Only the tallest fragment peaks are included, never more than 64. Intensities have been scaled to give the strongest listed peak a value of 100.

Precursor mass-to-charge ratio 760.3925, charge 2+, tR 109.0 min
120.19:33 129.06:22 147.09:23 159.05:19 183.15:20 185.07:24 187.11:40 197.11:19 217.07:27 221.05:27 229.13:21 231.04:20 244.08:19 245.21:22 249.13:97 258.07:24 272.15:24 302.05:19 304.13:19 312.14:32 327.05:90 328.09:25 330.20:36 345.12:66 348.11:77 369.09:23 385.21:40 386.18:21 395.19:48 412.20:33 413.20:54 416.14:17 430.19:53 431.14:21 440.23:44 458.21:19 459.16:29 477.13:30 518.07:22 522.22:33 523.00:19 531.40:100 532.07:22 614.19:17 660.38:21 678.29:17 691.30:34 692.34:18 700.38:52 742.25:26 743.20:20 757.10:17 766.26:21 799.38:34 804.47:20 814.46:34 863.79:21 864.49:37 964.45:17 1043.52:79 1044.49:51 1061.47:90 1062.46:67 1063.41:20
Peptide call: M(+15.99)TVEPFVSLDLPR
Confidence: near certain
Modifications: oxidation on M1
Residues the ladder does not order: M1-T2, P5-F6, S8-D10, P12-R13
Ion assignments: y2 = 272.15 | y3 = 385.21 | y6 = 700.38 | y7 = 799.38 | y9 = 1043.52 | y9++ = 522.22 | b2 = 249.13 | b3 = 348.11 | b4 = 477.13 | b2-H2O = 231.04 | b3-H2O = 330.20 | b4-H2O = 459.16 | a2 = 221.05 | y9 iso1 = 1044.49

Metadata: Source organism: Mus musculus. Digestion protease: trypsin. The spectra come from Orbitrap Fusion Lumos, and fragmentation was by HCD. Low-resolution MS/MS; allow 0.5 m/z on fragment masses.